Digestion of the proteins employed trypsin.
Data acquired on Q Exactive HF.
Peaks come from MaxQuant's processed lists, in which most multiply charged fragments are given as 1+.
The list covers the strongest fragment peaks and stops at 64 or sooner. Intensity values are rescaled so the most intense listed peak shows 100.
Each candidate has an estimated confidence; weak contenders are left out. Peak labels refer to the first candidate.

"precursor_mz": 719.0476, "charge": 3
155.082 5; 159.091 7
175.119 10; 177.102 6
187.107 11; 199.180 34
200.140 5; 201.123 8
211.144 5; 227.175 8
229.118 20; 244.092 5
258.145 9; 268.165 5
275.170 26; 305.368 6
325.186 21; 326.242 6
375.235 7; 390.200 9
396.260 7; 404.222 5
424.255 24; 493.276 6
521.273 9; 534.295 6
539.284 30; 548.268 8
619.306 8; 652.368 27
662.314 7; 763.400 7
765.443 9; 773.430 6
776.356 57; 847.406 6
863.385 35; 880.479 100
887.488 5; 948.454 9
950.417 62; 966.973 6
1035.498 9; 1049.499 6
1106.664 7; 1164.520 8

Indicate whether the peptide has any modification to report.
None.

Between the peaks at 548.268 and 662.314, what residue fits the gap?
The match is asparagine (N): gap 114.046, residue mass 114.043.

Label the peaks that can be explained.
{"275.170": "y2 +QK", "390.200": "y3 +D", "548.268": "y5 +SA", "662.314": "y6 +N", "776.356": "y8 +GG", "863.385": "y9 +S", "950.417": "y10 +S", "1049.499": "y11 +V", "1164.520": "y12 +D", "227.175": "b2 +LL", "765.443": "b8", "1106.664": "b11 +LLD", "258.145": "y2-NH3", "199.180": "a2", "155.082": "internal-PG", "187.107": "internal-VS", "201.123": "internal-DL-CO", "211.144": "internal-LP", "229.118": "internal-DL", "244.092": "internal-DQ", "268.165": "internal-LPG", "325.186": "internal-PGLG", "424.255": "internal-PGLGV", "539.284": "internal-PGLGVD"}

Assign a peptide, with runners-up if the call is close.
LLPGLGVDLLDVSSGGNSADQK
Estimated confidence: almost certain

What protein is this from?
NADH:flavin oxidoreductase/NADH oxidase N-terminal domain-containing protein (BJF96_g7493, A0AA45AJC2), residues 289 to 310; it is shared, with other genes numbering 1.